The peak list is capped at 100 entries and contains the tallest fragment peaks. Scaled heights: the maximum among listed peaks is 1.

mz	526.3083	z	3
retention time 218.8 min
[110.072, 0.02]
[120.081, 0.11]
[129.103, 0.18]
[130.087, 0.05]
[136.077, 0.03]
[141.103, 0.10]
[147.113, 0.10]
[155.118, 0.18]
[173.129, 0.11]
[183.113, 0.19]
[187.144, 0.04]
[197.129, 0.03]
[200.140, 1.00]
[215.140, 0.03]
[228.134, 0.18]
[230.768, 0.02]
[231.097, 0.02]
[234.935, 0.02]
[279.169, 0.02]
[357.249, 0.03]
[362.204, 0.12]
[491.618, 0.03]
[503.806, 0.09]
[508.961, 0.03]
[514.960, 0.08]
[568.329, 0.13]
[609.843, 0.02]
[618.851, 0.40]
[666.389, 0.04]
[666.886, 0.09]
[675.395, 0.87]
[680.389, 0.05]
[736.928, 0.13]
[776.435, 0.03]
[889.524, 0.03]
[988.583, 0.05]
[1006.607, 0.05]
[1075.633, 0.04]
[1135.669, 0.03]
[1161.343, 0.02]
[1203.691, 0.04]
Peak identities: 147.113 = y1 +K, 362.204 = y3 +SQ, 1006.607 = y8, 503.806 = y8++, 568.329 = y9++ +E, 618.851 = y10++ +T, 675.395 = y11++ +L, 228.134 = b2 +NI, 129.103 = y1-H2O, 130.087 = y1-NH3, 279.169 = y5-NH3++, 609.843 = y10-H2O++, 666.886 = y11-NH3++, 666.389 = b6-H2O, 200.140 = a2, 187.144 = internal LT-CO, 197.129 = internal LT-H2O, 215.140 = internal LT, 231.097 = internal TE, 136.077 = imm Y
Likeliest peptide: NILTEIYRIVSQK
Probability correct: 0.99
Modifications: none | Calculated mass: 1575.8984 Da | Error: +2.9 ppm | Explained intensity: 72% | Bonds covered: 6 of 12 | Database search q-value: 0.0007 | Taxon: Mus musculus | Precursor neutral mass: 1575.903 Da

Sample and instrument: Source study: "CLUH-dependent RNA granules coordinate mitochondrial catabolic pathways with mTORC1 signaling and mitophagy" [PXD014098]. The sample comes from Mus musculus. The study asks how the mRNA-binding protein CLUH organises mitochondrial metabolism in liver cells in response to nutrients. Label-free proteomics compared primary hepatocytes from liver-specific Cluh knockout mice and wild-type littermates, under basal glucose-rich medium and after 2 h of HBSS starvation. Experimental condition: material: primary hepatocytes; genotype: liver-specific Cluh knockout. Protein cleavage by trypsin. For these measurements the instrument was Q Exactive and fragmentation was done by HCD.